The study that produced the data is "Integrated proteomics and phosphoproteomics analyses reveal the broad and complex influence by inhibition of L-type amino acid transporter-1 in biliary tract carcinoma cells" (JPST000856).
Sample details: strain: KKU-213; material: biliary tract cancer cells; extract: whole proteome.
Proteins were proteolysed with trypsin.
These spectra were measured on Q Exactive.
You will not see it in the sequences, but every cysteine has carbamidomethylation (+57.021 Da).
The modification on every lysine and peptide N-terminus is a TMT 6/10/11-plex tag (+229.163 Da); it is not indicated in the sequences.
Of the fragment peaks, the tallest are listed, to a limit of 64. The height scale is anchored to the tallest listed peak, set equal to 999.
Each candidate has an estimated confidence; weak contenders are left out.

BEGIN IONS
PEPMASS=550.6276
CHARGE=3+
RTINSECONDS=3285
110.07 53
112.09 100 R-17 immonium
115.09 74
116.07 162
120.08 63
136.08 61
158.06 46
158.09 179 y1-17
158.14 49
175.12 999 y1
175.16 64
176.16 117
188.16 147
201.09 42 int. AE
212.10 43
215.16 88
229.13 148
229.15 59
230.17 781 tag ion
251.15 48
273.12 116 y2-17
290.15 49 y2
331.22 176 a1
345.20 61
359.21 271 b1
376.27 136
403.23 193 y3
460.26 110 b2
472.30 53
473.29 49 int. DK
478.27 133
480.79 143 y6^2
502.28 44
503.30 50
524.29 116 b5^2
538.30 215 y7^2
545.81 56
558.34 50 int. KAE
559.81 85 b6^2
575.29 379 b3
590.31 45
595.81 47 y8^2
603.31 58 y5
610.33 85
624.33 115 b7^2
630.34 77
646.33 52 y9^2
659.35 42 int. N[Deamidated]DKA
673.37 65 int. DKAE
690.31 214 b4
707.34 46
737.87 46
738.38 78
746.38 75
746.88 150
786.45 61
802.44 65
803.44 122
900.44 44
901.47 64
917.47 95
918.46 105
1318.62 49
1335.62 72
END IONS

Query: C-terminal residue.
Arginine (R)

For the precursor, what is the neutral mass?
1648.861 Da = 3 × (m/z − 1.00728).

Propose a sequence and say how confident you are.
ETN[Deamidated]DKAELDR - 0.99

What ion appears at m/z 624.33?
The ion observed at m/z 624.33 is b7^2. It represents the first 7 residues (ETNDKAE), charge 2+.

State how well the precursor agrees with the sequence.
The calculated value is m/z 550.6297, and the resulting error is -3.9 ppm.

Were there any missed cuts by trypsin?
The missed-cleavage count is 1, with no cut after K5.

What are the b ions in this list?
b1, b2, b3, b4, b5, b6 and b7.